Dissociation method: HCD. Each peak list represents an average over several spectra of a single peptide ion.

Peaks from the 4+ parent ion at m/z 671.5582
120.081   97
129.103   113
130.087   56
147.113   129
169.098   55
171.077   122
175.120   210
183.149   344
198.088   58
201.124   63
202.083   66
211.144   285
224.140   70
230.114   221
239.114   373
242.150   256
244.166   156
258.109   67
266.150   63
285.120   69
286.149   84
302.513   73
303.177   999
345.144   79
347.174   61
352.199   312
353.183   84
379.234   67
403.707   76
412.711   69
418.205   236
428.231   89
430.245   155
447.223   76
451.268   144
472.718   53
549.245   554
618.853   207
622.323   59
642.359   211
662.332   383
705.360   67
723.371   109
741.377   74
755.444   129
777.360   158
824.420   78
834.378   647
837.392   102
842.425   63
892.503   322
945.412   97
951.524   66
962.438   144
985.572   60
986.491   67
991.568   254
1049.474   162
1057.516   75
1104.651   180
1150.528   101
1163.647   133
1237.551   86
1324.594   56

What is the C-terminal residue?
Residue: arginine (R).

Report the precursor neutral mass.
2682.204 Da. Working: subtract the proton mass 1.00728 from the m/z, then multiply by 4.

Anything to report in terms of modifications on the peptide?
Nope.

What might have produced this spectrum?
LPPASSSTTSGASNTSSTSQGDIMDQR, probability 0.99

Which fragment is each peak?
- y1, 175.12
- y2, 303.18
- y3, 418.21
- y4, 549.25
- y5, 662.33
- y6, 777.36
- y7, 834.38
- y8, 962.44
- y9, 1049.47
- y10, 1150.53
- y11, 1237.55
- y12, 1324.59
- b2, 211.14
- b4, 379.23
- b8, 741.38
- b9, 842.43
- b11, 986.49
- b12, 1057.52
- y2-NH3, 286.15
- y8-NH3, 945.41
- y8-H2O++, 472.72
- b7-H2O, 622.32
- b8-H2O, 723.37
- b9-H2O, 824.42
- a2, 183.15
- internal PA, 169.10
- internal SN, 202.08
- internal PPA, 266.15
- internal PPAS, 353.18